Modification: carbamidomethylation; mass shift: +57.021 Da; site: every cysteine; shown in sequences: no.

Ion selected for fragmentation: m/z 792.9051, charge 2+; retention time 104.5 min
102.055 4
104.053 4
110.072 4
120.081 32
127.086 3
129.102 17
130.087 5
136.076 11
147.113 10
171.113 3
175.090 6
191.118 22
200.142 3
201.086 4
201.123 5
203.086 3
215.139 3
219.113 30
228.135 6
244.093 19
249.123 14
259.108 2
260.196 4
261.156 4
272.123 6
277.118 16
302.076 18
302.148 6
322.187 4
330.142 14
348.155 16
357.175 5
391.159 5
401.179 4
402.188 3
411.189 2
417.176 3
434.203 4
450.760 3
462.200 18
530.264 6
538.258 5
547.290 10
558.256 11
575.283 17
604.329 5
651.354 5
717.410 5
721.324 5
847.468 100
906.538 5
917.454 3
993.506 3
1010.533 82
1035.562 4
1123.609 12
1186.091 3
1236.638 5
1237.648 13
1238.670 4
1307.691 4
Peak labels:
322.187: y2 +FR
538.258: y4 +SE
651.354: y5 +L
847.468: y7 +PV
1010.533: y8 +Y
1123.609: y9 +I
1237.648: y10 +N
219.113: b2 +AF
348.155: b3 +E
462.200: b4 +N
575.283: b5 +I
434.203: y3-17
993.506: y8-17
330.142: b3-18
558.256: b5-17
721.324: b6-17
917.454: b8-17
191.118: a2
547.290: a5
201.123: int. LS
228.135: int. NI
244.093: int. EN
249.123: int. FE-28
259.108: int. FE-18
277.118: int. FE
357.175: int. ENI
391.159: int. FEN
102.055: immonium E
120.081: immonium F
136.076: immonium Y
Plausible peptides:
1. AFENIYPVLSEFR (0.99)
Mods: none
Calculated monoisotopic mass: 1583.7984 Da
Share of listed intensity explained: 75%
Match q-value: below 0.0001
Protein match: TATA-box-binding protein 1 (TBP1, P28147)
Protein's organism: Arabidopsis thaliana

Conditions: The biological material was derived from Arabidopsis thaliana. Tissues homogenized, trypsin digested; full proteome fractionated by hydrophilic strong anion exchange (24 fractions), phosphopeptides IMAC-enriched and basic RP fractionated; native SEC (Superose 6, 80 fractions); DDA on Q Exactive HF. The sample: strain: Columbia-0; genotype: wild type. Proteins were subjected to digestion with trypsin. Which instrument and fragmentation? Q Exactive HF and HCD.